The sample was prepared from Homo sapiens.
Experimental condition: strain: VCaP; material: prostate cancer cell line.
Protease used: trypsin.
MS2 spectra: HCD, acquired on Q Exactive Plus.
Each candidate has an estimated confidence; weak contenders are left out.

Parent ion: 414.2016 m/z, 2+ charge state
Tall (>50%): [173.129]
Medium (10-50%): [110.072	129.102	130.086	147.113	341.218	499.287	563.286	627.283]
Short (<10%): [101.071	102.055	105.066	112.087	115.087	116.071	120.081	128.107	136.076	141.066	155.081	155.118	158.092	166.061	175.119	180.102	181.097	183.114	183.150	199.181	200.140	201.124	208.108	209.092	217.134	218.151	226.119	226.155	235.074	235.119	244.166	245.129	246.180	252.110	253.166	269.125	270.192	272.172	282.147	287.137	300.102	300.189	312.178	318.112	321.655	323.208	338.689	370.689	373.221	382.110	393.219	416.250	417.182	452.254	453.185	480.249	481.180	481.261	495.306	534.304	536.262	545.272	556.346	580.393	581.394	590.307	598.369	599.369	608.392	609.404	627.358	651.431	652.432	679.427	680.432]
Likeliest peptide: SIM(+15.99)SM(+15.99)VK
Match confidence: good, 90%
PTMs: oxidation on M3 and oxidation on M5 | Calculated mass: 826.3929 Da | Mass error: -5.1 ppm | Matched intensity: 52% | Backbone bonds with an ion: 6 of 6 | Precursor neutral mass: 826.389 Da | Order not shown by the fragments: none
Peak annotations: {"a2": 173.129, "y5-CH4SO": 563.286, "y1-H2O": 129.102, "y5": 627.283, "y1": 147.113, "y1-NH3": 130.086, "b2": 201.124, "y4": 480.249, "y4-CH4SO": 416.250, "int(M(+15.99)SM(+15.99))": 382.110, "y2": 246.180, "y3": 393.219, "y6++": 370.689, "b4-H2O": 417.182, "y6-CH4SO++": 338.689, "int(M(+15.99)SM(+15.99)V)": 481.180, "b2-H2O": 183.114}